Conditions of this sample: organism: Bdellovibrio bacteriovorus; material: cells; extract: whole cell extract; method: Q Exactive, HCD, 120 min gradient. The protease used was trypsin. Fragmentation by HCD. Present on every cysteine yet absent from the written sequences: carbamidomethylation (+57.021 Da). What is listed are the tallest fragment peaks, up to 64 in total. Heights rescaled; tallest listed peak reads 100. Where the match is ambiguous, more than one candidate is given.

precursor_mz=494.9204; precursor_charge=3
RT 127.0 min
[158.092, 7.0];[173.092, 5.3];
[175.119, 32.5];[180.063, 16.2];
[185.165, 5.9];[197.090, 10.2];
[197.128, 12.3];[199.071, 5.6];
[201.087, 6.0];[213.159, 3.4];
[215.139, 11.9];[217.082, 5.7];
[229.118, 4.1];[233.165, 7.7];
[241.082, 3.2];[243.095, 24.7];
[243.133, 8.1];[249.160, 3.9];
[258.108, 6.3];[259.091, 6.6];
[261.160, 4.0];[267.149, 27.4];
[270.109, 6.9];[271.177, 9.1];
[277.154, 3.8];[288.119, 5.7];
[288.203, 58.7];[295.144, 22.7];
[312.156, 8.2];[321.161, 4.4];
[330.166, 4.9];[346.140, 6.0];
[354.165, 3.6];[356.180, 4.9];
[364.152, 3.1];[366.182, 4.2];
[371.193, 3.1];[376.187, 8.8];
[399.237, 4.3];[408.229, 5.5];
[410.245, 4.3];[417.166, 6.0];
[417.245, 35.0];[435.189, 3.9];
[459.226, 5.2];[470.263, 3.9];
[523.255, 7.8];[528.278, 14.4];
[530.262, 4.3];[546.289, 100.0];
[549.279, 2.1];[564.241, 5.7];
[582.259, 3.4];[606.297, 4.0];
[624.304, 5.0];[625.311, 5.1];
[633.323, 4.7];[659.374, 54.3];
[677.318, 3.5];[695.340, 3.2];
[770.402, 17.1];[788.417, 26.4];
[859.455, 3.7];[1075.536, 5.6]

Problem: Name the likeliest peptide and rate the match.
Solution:
* FFIDTAEIEEIR (99%)

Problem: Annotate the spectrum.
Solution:
ion	m/z
y1	175.119
y2	288.203
y3	417.245
y4	546.289
y5	659.374
y6	788.417
y7	859.455
y9	1075.536
b2	295.144
b3	408.229
b4	523.255
b5	624.304
b6	695.340
y1-17	158.092
y2-17	271.177
y3-18	399.237
y4-18	528.278
y6-18	770.402
b5-18	606.297
a2	267.149
internal-TA	173.092
internal-DT-18	199.071
internal-AE	201.087
internal-EI-28	215.139
internal-DT	217.082
internal-ID	229.118
internal-FI-28	233.165
internal-EE-18	241.082
internal-EI	243.133
internal-EE	259.091
internal-FI	261.160
internal-DTA-18	270.109
internal-DTA	288.119
internal-IDT-18	312.156
internal-IDT	330.166
internal-FID	376.187